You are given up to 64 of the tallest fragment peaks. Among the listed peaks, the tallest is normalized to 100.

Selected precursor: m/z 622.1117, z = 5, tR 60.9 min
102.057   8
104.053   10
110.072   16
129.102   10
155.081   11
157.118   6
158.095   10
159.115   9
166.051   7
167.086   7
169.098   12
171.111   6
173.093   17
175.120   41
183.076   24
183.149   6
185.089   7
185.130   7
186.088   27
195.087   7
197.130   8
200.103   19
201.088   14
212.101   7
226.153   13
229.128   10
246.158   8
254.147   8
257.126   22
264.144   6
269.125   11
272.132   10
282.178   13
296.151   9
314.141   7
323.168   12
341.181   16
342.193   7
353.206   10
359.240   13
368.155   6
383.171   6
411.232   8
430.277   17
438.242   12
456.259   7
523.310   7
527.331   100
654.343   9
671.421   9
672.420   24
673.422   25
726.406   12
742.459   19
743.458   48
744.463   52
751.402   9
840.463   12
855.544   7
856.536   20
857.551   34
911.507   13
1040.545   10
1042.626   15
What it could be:
#1 AQSVPKDPLAEMTGMTSGHKEAPTDPALAR | 90%
Backbone bonds with an ion: 9 of 29; Protein match: Uncharacterized protein (Cgl2514, Q8NMQ2); Residues: 43-72; Neutral mass: 3105.522 Da; Order taken from the database: A1-Q2, S3-K20, P23-D25
Fragment annotation: 175.120 y(1) | 246.158 y(2) | 359.240 y(3) | 430.277 y(4) | 527.331 y(5) | 840.463 y(8) | 911.507 y(9) | 456.259 y(9)++ | 1040.545 y(10) | 200.103 b(2) | 158.095 y(1)-NH3 | 229.128 y(2)-NH3 | 183.076 b(2)-NH3 | 269.125 b(3)-H2O | 341.181 internal PKD | 383.171 internal TSGH | 102.057 imm(E) | 104.053 imm(M) | 110.072 imm(H)

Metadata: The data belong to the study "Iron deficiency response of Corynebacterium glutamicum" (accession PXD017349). The sample was obtained from Corynebacterium glutamicum ATCC 13032. Recorded for this sample: strain: ATCC 13032; genotype: wild type; material: cells; medium: glucose minimal medium; time: late exponential phase; treatment: regular iron; dose: 36 µM iron. enzyme=trypsin. The mass spectrometer was TripleTOF 6600.